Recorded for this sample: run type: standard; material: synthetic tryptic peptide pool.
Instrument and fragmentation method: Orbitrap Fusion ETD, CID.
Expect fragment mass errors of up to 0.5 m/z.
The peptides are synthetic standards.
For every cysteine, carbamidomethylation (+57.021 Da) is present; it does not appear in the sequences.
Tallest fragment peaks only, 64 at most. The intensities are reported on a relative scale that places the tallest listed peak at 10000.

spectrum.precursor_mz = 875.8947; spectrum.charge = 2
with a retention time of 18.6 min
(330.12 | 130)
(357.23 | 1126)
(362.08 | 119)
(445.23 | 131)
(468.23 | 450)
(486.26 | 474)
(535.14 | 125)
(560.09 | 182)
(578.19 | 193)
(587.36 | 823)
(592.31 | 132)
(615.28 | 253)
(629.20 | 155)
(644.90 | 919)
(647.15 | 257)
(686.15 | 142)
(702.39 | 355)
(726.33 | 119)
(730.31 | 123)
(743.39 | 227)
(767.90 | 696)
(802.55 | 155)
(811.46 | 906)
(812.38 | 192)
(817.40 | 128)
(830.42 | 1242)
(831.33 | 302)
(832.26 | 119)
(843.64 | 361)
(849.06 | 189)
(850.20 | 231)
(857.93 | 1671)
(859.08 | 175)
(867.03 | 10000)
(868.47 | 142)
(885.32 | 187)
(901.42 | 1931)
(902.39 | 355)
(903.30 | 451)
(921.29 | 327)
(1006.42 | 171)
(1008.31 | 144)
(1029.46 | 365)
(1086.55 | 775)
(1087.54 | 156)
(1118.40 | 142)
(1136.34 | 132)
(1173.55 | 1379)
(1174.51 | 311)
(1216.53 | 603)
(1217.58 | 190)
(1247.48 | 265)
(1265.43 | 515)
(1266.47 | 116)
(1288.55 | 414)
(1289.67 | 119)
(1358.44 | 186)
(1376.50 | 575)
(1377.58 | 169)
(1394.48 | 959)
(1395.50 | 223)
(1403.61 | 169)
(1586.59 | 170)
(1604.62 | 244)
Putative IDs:
1. ESMDDSGKASQEEPLK | very high
Modified residues: none; Chemical formula: C70H115N19O31S; Theoretical neutral mass: 1749.7727 Da; Intensity explained: 80%; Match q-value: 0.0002; Residues whose order the peaks leave open: P14-K16
Peak assignments: [(357.23, "y3"), (468.23, "y4-H2O"), (486.26, "y4"), (587.36, "y11^2"), (615.28, "y5"), (644.90, "y12^2"), (647.15, "b6-H2O"), (702.39, "y13^2"), (743.39, "y6"), (767.90, "y14^2"), (811.46, "y15^2"), (830.42, "y7"), (831.33, "y7 iso1"), (850.20, "b8"), (867.03, "precursor-H2O^2"), (901.42, "y8"), (902.39, "y8 iso1"), (903.30, "b9-H2O"), (921.29, "b9"), (1008.31, "b10"), (1029.46, "y9"), (1086.55, "y10"), (1087.54, "y10 iso1"), (1173.55, "y11"), (1174.51, "y11 iso1"), (1247.48, "b12-H2O"), (1265.43, "b12"), (1266.47, "b12 iso1"), (1288.55, "y12"), (1289.67, "y12 iso1"), (1376.50, "b13-H2O"), (1377.58, "b13-H2O iso1"), (1394.48, "b13"), (1395.50, "b13 iso1")]